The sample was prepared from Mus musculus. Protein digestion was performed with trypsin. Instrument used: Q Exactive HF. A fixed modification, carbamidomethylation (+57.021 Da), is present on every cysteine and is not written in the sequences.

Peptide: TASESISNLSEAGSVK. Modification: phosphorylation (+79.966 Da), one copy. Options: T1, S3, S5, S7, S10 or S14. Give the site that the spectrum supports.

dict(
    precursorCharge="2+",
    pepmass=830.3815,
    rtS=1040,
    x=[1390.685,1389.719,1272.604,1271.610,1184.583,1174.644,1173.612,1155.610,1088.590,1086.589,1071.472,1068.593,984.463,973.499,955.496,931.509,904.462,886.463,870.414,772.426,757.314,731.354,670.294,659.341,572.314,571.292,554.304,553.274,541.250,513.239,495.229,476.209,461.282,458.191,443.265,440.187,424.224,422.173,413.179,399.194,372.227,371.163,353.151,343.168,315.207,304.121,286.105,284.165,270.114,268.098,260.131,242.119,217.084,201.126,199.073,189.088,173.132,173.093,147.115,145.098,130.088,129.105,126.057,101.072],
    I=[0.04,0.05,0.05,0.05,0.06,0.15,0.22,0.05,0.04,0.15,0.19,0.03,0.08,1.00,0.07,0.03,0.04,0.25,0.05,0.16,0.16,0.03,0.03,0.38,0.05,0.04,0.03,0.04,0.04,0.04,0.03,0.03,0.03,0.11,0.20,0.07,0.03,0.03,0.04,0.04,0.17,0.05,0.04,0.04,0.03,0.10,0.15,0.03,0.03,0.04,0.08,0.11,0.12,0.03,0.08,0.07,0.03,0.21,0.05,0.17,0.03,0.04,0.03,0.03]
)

There is a fit between y3 at 413.179, y5 at 541.250 and y6 at 670.294 and S14, and none between y3 at 413.179, y5 at 541.250 and y6 at 670.294 and S10. The modification must be on S14, not on S7, to fit y7 at 757.314, y8 at 870.414 and y9 at 984.463. With the modification on S14 there is a fit to y7 at 757.314, y9 at 984.463 and y10 at 1071.472; with it on S5 there is not. The modification sits at S14, so the peptide is TASESISNLSEAGS(ph)VK.

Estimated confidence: high
Marked peaks:
y1-H2O	129.105
y1-NH3	130.088
a2	145.098
y1	147.115
b2	173.093
int SE-CO	189.088
int SE-H2O	199.073
int SI	201.126
int SE	217.084
b3-H2O	242.119
b3	260.131
y3-H3PO4	315.207
b4-H2O	371.163
y4-H3PO4	372.227
y3	413.179
y5-H3PO4	443.265
b5-H2O	458.191
b5	476.209
y5	541.250
y6-H3PO4	572.314
y7-H3PO4	659.341
y6	670.294
y7	757.314
y8-H3PO4	772.426
y8	870.414
y9-H3PO4	886.463
y10-H3PO4	973.499
y9	984.463
y10	1071.472
y11-H3PO4	1086.589
y12-H3PO4	1173.612
y11	1184.583
y12	1271.610
y12 iso1	1272.604
y14-H3PO4	1389.719